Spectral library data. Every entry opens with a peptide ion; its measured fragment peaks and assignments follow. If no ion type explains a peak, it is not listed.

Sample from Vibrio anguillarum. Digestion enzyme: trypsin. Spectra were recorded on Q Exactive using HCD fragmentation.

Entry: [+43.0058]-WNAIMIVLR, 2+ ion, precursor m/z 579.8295
peak(86.0971, 999) <imm. L/I>
peak(87.0559, 139) <imm. N>
peak(104.0533, 75) <imm. M>
peak(159.0917, 411) <imm. W>
peak(175.1189, 312) <y1>
peak(202.0972, 67) <a1>
peak(230.0928, 249) <b1>
peak(245.1319, 79) <internal-IM>
peak(327.1082, 70) <b2-NH3>
peak(344.1359, 411) <b2>
peak(387.2719, 142) <y3>
peak(415.1739, 262) <b3>
peak(500.3564, 135) <y4>
peak(631.3975, 289) <y5>
peak(744.4810, 292) <y6>
peak(815.5170, 152) <y7>
Match confidence: very likely

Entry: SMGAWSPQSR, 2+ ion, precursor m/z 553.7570
peak(84.0450, 63) <imm. Q-NH3>
peak(101.0714, 112) <imm. Q>
peak(104.0533, 123) <imm. M>
peak(129.0660, 57) <internal-GA>
peak(159.0917, 325) <imm. W>
peak(175.1191, 150) <y1>
peak(189.0694, 60) <internal-MG>
peak(191.0850, 999) <a2>
peak(216.0978, 40) <internal-QS>
peak(219.0799, 423) <b2>
peak(226.1187, 85) <internal-PQ>
peak(260.1062, 37) <internal-MGA>
peak(262.1511, 42) <y2>
peak(274.1191, 48) <internal-WS>
peak(276.1014, 587) <b3>
peak(319.1437, 61) <a4>
peak(347.1377, 66) <b4>
peak(470.2361, 52) <y4-NH3>
peak(487.2626, 284) <y4>
peak(574.2951, 323) <y5>
peak(760.3740, 226) <y6>
peak(831.4114, 39) <y7>
peak(888.4326, 173) <y8>
Match confidence: near certain

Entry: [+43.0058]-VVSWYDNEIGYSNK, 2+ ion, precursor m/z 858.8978
peak(129.1025, 450) <y1-H2O>
peak(130.0864, 115) <y1-NH3>
peak(136.0759, 258) <imm. Y>
peak(143.0816, 999) <b1>
peak(147.1129, 155) <y1>
peak(159.0918, 764) <imm. W>
peak(187.1081, 71) <internal-VS>
peak(193.0971, 67) <internal-GY-CO>
peak(221.0930, 51) <internal-GY>
peak(242.1499, 475) <b2>
peak(244.0927, 39) <internal-NE>
peak(244.1293, 39) <y2-NH3>
peak(246.1238, 132) <internal-SW-CO>
peak(256.1088, 65) <internal-SW-H2O>
peak(261.1559, 146) <y2>
peak(274.1187, 171) <internal-SW>
peak(311.1716, 464) <b3-H2O>
peak(329.1820, 157) <b3>
peak(348.1879, 302) <y3>
peak(359.1196, 55) <internal-DNE>
peak(497.2503, 67) <b4-H2O>
peak(511.2519, 98) <y4>
peak(522.1839, 45) <internal-YDNE>
peak(568.2731, 252) <y5>
peak(681.3560, 81) <y6>
peak(924.4443, 45) <y8>
peak(1039.4714, 73) <y9>
peak(1202.5325, 94) <y10>
Match confidence: very likely

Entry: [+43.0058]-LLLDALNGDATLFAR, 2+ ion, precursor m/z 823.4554
peak(120.0811, 316) <imm. F>
peak(129.1025, 589) <a1>
peak(157.0973, 761) <b1>
peak(175.1191, 325) <y1>
peak(187.0715, 100) <internal-DA>
peak(197.1287, 94) <internal-TL-H2O>
peak(199.1808, 226) <internal-LL-CO>
peak(201.1237, 191) <internal-LD-CO>
peak(215.1395, 109) <internal-TL>
peak(227.1756, 218) <internal-LL>
peak(229.1186, 134) <internal-LD>
peak(242.1863, 86) <a2>
peak(246.1562, 183) <y2>
peak(270.1814, 999) <b2>
peak(300.1555, 182) <internal-LDA>
peak(342.2026, 440) <internal-LLD>
peak(383.2646, 201) <b3>
peak(393.2252, 182) <y3>
peak(413.2405, 135) <internal-LLDA>
peak(498.2939, 230) <b4>
peak(569.3295, 124) <b5>
peak(678.3940, 360) <y6>
peak(850.4427, 216) <y8>
peak(964.4856, 409) <y9>
peak(1077.5690, 181) <y10>
peak(1148.6040, 156) <y11>
peak(1263.6382, 216) <y12>
Match confidence: very likely